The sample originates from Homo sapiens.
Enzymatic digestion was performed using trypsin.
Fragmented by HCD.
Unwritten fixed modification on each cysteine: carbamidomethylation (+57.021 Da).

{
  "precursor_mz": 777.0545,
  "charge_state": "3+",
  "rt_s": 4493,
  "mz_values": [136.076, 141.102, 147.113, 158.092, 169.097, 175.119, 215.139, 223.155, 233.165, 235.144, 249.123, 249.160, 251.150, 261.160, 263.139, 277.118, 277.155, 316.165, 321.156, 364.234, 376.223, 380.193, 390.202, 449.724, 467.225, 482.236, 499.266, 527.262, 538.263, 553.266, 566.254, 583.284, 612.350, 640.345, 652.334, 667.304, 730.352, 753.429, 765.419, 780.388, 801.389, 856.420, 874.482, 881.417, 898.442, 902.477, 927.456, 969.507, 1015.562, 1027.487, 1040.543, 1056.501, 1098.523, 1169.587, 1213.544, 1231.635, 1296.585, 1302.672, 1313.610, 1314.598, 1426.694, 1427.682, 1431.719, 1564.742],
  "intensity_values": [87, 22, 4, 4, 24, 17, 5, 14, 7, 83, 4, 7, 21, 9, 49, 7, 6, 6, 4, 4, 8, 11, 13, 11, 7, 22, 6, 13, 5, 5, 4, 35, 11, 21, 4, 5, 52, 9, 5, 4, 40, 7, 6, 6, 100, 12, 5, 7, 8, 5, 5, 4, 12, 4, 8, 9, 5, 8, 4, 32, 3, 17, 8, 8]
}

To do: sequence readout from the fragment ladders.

The precursor at m/z 777.0545 with charge 3+ has a neutral mass of 2328.142 Da.

From the C-terminus, the y series, with water plus one proton (19.018) as its origin:
y1 175.119: +156.101 = R
y ion 482.236: +307.117 = a gap that fits C(+57.02) + F (order open)
y ion 583.284: +101.048 = T
y ion 730.352: +147.068 = F
y ion 801.389: +71.037 = A
y ion 898.442: +97.053 = P
y ion 1027.487: +129.045 = possibly E
y ion 1098.523: +71.036 = A
y ion 1213.544: +115.021 = D
y ion 1314.598: +101.054 = T
y ion 1427.682: +113.084 = L/I
y ion 1564.742: +137.060 = H
Step from the final y ion to the whole peptide (MH+): 764.41 = a gap, not read here

The b series goes from the N-terminus, and its starting value is a proton (1.007):
b2 263.139: +262.132 = a gap that fits V + Y (order open)
b3 376.223: +113.084 = L/I
b5 652.334: +276.111 = a gap that fits E + F (order open)
b6 765.419: +113.085 = L/I
b7 902.477: +137.058 = H
b8 1015.562: +113.085 = L/I
b10 1231.635: +216.073 = a gap that fits D + T, or E + S (order open)
b11 1302.672: +71.037 = A
b12 1431.719: +129.047 = possibly E

From these steps alone: (262.132 Da)L(276.111 Da)LHLTDA(129.047 Da)PAFT(307.117 Da)R. Mass does not tell L from I, so L stands for either.

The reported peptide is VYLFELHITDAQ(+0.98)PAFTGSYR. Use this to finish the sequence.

The gap of 262.132 is VY, calculated 262.132.
The gap of 276.111 is FE, calculated 276.111.
The gap of 129.047 is Q(+0.98), calculated 129.043.
The gap of 307.117 is GSY, calculated 307.117.
Total: 2328.143 Da calculated, 2328.142 Da from the precursor.

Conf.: 99%
Fragment ions:
136.076: Y immonium
141.102: int. PA-CO
158.092: y1-NH3
169.097: int. PA
175.119: y1
215.139: int. IT
223.155: int. LH-CO
233.165: int. LF-CO
235.144: a2
249.123: int. FT
249.160: int. YL-CO
251.150: int. LH
261.160: int. LF
263.139: b2
277.118: int. FE
277.155: int. YL
316.165: int. PAF
321.156: y2-NH3
364.234: int. LHI
376.223: b3
380.193: int. ELH
390.202: int. LFE
449.724: y8²⁺
467.225: int. HITD
482.236: y4
527.262: int. FELH
553.266: int. YLFE
566.254: y5-NH3
583.284: y5
652.334: b5
730.352: y6
765.419: b6
801.389: y7
874.482: a7
881.417: y8-NH3
898.442: y8
902.477: b7
1015.562: b8
1027.487: y9
1098.523: y10
1213.544: y11
1231.635: b10
1296.585: y12-H2O
1302.672: b11
1314.598: y12
1427.682: y13
1431.719: b12
1564.742: y14